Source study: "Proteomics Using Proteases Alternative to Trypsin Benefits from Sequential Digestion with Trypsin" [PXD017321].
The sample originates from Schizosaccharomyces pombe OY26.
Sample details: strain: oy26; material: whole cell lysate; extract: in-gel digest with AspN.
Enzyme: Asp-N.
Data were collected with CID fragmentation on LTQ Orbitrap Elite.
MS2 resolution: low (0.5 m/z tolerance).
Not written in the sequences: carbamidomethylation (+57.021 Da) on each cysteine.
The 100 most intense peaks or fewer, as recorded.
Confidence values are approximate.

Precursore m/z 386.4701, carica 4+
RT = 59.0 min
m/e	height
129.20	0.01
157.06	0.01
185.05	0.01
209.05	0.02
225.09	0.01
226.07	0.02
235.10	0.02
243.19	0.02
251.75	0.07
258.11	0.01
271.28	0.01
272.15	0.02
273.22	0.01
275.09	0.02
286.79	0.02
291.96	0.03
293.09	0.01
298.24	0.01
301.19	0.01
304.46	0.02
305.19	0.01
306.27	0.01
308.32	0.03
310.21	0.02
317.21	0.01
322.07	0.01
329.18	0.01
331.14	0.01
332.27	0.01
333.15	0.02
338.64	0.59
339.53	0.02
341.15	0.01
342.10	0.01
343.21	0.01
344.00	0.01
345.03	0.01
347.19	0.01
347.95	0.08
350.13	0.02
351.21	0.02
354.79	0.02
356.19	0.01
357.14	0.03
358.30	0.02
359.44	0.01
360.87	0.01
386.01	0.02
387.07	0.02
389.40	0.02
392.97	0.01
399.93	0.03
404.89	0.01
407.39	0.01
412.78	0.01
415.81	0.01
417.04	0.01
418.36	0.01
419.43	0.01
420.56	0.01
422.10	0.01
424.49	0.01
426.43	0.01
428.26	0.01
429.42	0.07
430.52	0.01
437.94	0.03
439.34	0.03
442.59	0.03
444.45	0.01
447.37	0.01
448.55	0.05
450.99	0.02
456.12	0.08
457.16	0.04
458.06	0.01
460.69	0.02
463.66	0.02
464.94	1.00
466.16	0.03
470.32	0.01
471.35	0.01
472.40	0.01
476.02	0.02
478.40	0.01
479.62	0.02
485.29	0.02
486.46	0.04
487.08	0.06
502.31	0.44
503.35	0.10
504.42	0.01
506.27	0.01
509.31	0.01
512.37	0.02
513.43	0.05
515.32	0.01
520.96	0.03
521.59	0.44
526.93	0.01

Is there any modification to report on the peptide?
No, none.

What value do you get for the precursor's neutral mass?
1541.851 Da. Working: subtract the proton mass 1.00728 from the m/z, then multiply by 4.

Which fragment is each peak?
m/z 275.09: y2 +KQ
m/z 502.31: y4 +LN
m/z 429.42: b7++
m/z 464.94: b8++ +A
m/z 521.59: b9++ +I
m/z 503.35: y4 M+1

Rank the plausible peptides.
DSRKEIQAILNKQ 99%

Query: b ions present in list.
b7, b8 and b9.